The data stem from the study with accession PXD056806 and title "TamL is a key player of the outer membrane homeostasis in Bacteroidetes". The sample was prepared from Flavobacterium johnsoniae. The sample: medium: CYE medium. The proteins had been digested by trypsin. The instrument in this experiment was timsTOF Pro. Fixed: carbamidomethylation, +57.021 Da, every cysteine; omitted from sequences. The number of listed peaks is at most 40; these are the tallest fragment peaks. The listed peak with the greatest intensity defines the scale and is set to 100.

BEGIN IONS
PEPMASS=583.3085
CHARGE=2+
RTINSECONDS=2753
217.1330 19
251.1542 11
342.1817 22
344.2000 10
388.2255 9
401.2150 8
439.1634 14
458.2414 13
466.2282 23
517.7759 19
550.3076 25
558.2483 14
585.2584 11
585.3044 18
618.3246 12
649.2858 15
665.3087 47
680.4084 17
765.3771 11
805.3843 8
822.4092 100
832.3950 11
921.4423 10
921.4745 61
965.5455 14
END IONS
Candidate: LMVGFTAGQNK 90%
Modified residues: none
Elemental formula: C51H84N14O15S
Calculated mass: 1164.5961 Da
Share of listed intensity explained: 44%
Neutral mass: 1164.602 Da
Peak labels: y6 at 618.3246, y7 at 765.3771, y8 at 822.4092, y9 at 921.4745, b3 at 344.2000, b4 at 401.2150, y8-NH3 at 805.3843, a2 at 217.1330